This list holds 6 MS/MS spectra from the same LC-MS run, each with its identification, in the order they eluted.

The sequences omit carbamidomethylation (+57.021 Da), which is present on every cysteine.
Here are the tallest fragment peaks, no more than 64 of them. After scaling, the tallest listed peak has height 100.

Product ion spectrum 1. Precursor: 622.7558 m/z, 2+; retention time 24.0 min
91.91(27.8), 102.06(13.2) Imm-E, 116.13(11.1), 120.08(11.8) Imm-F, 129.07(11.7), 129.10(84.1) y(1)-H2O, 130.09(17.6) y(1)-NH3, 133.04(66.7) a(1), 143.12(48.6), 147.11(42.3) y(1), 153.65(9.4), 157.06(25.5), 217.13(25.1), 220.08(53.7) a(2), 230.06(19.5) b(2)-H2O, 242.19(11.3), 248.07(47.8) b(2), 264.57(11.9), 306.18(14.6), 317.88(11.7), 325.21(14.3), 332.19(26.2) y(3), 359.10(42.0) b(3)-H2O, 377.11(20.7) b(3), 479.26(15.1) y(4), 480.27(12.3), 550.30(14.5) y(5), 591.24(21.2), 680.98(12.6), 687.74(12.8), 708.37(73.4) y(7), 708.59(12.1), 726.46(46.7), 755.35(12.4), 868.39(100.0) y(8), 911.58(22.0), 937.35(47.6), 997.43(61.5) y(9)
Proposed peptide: CSECGTAFGQK
How sure: high
Protein match: Zinc finger protein OZF (ZNF146, Q15072); Organism: Homo sapiens

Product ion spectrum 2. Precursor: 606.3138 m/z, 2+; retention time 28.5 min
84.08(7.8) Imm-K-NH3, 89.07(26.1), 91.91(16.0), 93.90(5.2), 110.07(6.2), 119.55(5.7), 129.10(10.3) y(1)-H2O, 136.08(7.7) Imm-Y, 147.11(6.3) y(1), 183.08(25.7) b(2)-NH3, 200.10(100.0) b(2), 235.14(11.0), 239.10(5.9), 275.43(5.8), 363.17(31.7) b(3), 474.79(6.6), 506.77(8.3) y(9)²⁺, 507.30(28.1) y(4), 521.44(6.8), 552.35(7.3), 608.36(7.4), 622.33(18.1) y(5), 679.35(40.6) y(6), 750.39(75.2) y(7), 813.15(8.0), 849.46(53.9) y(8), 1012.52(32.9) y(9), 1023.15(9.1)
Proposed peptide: AQYVAGN(+0.98)GFRK
How sure: high
Protein match: Anaphase-promoting complex subunit 4 (ANAPC4, Q9UJX5); Organism: Homo sapiens

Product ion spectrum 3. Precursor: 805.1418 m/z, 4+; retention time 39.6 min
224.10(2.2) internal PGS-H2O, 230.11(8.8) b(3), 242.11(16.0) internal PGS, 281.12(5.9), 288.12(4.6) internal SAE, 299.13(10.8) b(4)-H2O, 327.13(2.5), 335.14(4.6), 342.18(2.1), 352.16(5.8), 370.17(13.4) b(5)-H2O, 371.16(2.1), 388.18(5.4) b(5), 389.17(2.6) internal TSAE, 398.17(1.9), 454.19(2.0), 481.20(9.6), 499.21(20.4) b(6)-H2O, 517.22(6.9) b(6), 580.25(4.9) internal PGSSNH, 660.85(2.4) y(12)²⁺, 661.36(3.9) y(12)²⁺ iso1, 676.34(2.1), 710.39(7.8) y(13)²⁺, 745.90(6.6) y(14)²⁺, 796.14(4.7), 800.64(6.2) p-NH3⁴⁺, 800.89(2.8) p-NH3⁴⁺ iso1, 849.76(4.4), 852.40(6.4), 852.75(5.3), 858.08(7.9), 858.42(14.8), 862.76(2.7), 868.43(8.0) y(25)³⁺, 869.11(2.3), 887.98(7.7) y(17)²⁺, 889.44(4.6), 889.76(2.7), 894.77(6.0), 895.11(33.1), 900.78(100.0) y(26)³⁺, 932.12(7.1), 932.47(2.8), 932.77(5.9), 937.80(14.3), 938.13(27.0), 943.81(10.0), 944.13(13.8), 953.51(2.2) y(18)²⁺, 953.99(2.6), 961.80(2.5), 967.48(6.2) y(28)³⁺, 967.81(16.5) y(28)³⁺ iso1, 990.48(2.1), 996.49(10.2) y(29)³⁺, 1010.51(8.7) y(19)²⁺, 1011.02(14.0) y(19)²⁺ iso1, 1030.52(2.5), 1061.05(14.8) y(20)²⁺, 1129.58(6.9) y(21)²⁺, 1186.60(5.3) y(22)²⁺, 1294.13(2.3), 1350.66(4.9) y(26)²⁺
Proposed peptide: GATSAEPGSSNHTNMGNLAVLSQGNTSSSRRK isolated at M+1
How sure: fairly high
Protein match: Zinc finger protein 281 (ZNF281, Q9Y2X9); Organism: Homo sapiens

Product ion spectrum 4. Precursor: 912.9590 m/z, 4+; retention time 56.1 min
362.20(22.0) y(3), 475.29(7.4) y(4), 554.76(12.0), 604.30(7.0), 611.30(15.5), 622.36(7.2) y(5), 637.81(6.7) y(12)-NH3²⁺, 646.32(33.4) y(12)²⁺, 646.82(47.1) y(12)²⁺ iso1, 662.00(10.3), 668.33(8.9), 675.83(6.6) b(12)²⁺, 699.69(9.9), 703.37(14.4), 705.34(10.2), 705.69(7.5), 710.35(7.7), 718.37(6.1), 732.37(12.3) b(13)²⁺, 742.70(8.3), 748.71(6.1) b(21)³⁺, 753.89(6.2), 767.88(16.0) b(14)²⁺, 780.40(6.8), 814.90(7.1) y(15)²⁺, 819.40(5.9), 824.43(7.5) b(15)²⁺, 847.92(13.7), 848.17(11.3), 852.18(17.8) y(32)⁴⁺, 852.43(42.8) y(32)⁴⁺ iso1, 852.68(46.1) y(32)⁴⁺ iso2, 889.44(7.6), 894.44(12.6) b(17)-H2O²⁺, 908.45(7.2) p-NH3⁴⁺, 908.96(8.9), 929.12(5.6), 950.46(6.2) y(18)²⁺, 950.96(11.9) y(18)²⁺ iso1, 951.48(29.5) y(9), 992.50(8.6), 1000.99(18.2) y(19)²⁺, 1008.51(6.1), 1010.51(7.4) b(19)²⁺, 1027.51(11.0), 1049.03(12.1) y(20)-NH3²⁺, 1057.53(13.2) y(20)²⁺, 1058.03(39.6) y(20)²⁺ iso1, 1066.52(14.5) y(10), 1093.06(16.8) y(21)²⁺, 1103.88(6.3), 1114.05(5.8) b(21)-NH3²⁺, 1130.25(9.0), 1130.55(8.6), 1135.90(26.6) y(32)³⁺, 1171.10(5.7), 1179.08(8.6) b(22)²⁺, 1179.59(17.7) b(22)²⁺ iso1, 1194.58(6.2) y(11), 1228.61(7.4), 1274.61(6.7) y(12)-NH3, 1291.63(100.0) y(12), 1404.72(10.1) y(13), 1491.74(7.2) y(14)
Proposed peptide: LEPTQGHRTSENLALTGVDHSLPQDGSNAFISQK isolated at M+1
How sure: fairly high
Protein match: Cyclin-T1 (CCNT1, O60563); Organism: Homo sapiens

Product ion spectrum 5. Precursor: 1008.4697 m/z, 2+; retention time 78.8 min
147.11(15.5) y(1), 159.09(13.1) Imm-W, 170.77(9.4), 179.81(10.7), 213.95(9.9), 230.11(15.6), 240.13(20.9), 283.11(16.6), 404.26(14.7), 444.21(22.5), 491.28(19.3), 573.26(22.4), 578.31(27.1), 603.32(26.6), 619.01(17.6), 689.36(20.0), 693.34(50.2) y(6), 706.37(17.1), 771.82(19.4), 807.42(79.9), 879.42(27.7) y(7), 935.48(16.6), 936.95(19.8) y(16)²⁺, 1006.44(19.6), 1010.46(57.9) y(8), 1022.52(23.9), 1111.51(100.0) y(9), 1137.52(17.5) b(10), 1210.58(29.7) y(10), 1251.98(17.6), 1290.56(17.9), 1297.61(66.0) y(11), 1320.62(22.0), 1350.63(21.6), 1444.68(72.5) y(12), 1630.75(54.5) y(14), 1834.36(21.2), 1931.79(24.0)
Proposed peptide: (+42.01)-TLEGEFSVTMWSSDEKK
How sure: high
Protein match: Transcriptional repressor protein YY1 (YY1, P25490); Organism: Homo sapiens

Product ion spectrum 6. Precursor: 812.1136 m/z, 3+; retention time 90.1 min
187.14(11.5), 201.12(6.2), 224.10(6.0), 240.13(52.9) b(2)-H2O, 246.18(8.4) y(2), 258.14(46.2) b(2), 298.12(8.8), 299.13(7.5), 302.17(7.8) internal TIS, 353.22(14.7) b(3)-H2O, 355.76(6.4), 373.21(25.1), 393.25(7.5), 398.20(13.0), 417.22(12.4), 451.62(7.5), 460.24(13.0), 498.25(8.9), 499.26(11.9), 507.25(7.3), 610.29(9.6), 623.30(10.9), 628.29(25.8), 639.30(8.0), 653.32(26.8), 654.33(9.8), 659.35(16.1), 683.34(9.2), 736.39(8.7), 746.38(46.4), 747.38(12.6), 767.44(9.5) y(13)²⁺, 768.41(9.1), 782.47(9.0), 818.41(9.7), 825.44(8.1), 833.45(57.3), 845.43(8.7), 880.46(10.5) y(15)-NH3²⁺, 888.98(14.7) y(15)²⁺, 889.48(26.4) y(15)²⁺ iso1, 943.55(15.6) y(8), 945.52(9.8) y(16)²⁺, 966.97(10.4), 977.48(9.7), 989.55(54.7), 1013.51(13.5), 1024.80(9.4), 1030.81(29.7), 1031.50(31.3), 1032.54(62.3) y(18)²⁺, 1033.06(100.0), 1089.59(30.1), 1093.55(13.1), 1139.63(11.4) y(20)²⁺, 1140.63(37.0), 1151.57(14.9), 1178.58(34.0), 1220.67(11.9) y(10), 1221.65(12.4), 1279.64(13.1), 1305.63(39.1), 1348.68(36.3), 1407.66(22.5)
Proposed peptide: (+43.01)-ITISSLQDLSIYNPERTITVK
How sure: fairly high
Protein match: Insulin-like growth factor 2 mRNA-binding protein 2 (IGF2BP2, Q9Y6M1); Organism: Homo sapiens

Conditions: The sample material stems from Homo sapiens. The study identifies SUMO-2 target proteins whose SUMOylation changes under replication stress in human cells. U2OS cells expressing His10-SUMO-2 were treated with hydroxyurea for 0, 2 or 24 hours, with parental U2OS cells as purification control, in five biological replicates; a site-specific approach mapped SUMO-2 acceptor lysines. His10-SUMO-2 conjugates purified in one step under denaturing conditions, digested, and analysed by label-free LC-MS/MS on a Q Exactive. Conditions of this sample: strain: U2OS; extract: His10-SUMO-2 conjugate purification (denaturing). Peptides were produced with trypsin as the protease. Which fragmentation method? HCD.